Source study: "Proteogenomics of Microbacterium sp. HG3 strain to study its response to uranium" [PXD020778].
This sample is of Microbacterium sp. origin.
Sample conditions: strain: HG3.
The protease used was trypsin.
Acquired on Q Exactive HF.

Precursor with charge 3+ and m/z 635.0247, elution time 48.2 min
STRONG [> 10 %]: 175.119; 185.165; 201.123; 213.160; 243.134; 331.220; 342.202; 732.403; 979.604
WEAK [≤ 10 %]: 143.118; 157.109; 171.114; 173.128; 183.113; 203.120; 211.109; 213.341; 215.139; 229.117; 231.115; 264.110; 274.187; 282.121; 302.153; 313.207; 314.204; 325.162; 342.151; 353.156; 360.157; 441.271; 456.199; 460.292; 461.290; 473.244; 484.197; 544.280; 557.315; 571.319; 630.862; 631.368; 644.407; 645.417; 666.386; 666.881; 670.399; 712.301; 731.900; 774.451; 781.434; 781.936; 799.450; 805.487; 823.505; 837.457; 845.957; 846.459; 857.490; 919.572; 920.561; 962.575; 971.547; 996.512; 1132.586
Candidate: VLEVMAGSHPIVLPERR (secure)
Modifications: none
Molecular formula: C84H143N25O23S
Mass error: +0.7 ppm
Intensity explained: 83%
Cleavages seen: 10 of 16
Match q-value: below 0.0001
Order taken from the database: V1-L2, G7-H9, P10-V12, P14-E15
Assigned peaks: 157.109 [y1-H2O+], 175.119 [y1+], 185.165 [a2+], 201.123 [EV-CO internal], 203.120 [VM-CO internal], 211.109 [EV-H2O internal], 213.160 [b2+], 215.139 [LE-CO internal], 229.117 [EV internal], 231.115 [VM internal], 243.134 [LE internal], 264.110 [GSH-H2O internal], 282.121 [GSH internal], 302.153 [VMA internal], 313.207 [y2-H2O+], 314.204 [a3+], 331.220 [y2+], 342.151 [EVM-H2O internal], 342.202 [b3+], 353.156 [AGSH internal], 360.157 [EVM internal], 441.271 [b4+], 473.244 [LEVM internal], 557.315 [y4+], 630.862 [y11++], 666.386 [y12++], 670.399 [y5+], 731.900 [y13++], 732.403 [y13++ isotope], 781.434 [y14++], 781.936 [y14++ isotope], 845.957 [y15++], 846.459 [y15++ isotope], 962.575 [y8-NH3+], 979.604 [y8+]